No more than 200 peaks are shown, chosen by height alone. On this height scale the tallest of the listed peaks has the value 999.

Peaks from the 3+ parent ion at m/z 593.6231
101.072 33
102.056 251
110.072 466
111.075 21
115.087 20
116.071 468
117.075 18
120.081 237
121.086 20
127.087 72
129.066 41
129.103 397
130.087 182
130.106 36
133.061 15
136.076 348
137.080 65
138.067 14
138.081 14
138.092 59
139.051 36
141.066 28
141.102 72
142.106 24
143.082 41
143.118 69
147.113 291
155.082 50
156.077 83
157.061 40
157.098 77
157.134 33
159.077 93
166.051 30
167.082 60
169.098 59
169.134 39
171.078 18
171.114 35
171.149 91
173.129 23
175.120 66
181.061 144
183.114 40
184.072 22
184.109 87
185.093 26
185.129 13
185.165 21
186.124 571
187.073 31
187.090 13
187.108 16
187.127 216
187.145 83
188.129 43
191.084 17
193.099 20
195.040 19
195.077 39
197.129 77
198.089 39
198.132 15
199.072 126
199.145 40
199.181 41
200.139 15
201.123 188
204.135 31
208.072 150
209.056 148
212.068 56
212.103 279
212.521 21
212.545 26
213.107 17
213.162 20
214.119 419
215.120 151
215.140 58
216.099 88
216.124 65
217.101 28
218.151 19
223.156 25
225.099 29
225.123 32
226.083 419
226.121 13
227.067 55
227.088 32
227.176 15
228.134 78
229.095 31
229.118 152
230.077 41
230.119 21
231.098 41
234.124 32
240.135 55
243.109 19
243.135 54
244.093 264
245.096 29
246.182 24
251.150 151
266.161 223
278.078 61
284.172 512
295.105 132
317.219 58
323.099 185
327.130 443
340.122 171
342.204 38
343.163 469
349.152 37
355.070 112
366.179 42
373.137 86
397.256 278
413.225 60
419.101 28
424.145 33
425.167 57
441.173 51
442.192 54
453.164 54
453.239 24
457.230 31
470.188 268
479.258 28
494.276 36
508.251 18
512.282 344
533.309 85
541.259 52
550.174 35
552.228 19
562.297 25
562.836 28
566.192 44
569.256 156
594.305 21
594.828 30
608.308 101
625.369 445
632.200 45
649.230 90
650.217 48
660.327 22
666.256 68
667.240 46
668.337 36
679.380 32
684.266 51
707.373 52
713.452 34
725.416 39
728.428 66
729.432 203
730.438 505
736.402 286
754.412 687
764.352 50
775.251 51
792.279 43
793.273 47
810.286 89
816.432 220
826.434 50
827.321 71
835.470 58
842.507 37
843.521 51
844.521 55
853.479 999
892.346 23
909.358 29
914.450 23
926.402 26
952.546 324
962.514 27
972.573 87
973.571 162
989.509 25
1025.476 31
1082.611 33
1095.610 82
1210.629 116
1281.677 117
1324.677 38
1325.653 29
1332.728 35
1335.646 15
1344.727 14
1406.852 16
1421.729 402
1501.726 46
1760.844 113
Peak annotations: 102.056 (a(1)), 110.072 (imm(H)), 111.075 (imm(H) 13C), 129.103 (y(1)-H2O), 130.087 (y(1)-NH3), 130.106 (y(1)-H2O 13C), 147.113 (y(1)), 171.149 (internal VV-CO), 184.109 (internal NP-CO), 199.145 (internal VV), 201.123 (internal VE-CO), 212.103 (internal NP), 213.107 (internal NP 13C), 215.140 (internal E[Methyl]V-CO), 216.099 (a(2)), 217.101 (a(2) 13C), 223.156 (internal LH-CO), 225.123 (internal E[Methyl]V-H2O), 226.083 (b(2)-H2O), 227.067 (b(2)-NH3), 227.088 (b(2)-H2O 13C), 229.095 (internal NN), 229.118 (internal VE), 230.077 (internal ND), 230.119 (internal VE 13C), 243.135 (internal E[Methyl]V), 244.093 (b(2)), 245.096 (b(2) 13C), 251.150 (internal LH), 266.161 (y(2)-H2O), 284.172 (y(2)), 327.130 (internal PND), 340.122 (b(3)-H2O), 342.204 (internal E[Methyl]VV), 366.179 (internal DLH), 373.137 (internal NDE[Methyl]), 397.256 (y(3)), 441.173 (internal NPND), 457.230 (internal DE[Methyl]VV), 470.188 (internal PNDE[Methyl]), 479.258 (internal LDLH), 494.276 (y(4)-H2O), 512.282 (y(4)), 569.256 (internal PNDE[Methyl]V), 625.369 (y(5)), 666.256 (b(6)-H2O), 667.240 (b(6)-NH3), 684.266 (b(6)), 736.402 (y(6)-H2O), 754.412 (y(6)), 810.286 (b(7)-NH3), 827.321 (b(7)), 835.470 (y(7)-H2O), 853.479 (y(7)), 909.358 (b(8)-NH3), 952.546 (y(8)), 1095.610 (y(9)), 1210.629 (y(10)), 1324.677 (y(11)), 1421.729 (y(12))
Assignment: ENNPNDE[Methyl]VVELDLHK - 0.90
Mods: methylation on E7 | Monoisotopic mass: 1777.8483 Da | Share of listed intensity explained: 51% | Backbone bonds with an ion: 13 of 14 | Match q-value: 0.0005 | Protein match: FMN-dependent NADH:quinone oxidoreductase 1 (azoR1, O35022) | Location: 32-46 | Protein's organism: Bacillus subtilis | Residues the ladder does not order: E1-N2

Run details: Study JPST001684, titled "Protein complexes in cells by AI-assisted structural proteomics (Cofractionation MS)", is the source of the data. This one is from Bacillus subtilis subsp. subtilis str. 168. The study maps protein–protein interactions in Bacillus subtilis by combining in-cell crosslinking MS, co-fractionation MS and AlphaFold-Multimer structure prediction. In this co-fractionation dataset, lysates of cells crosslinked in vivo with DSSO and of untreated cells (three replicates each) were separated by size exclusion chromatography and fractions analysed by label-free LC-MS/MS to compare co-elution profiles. Conditions of this sample: strain: 168. Digestion was done with trypsin. Spectrometer: Q Exactive.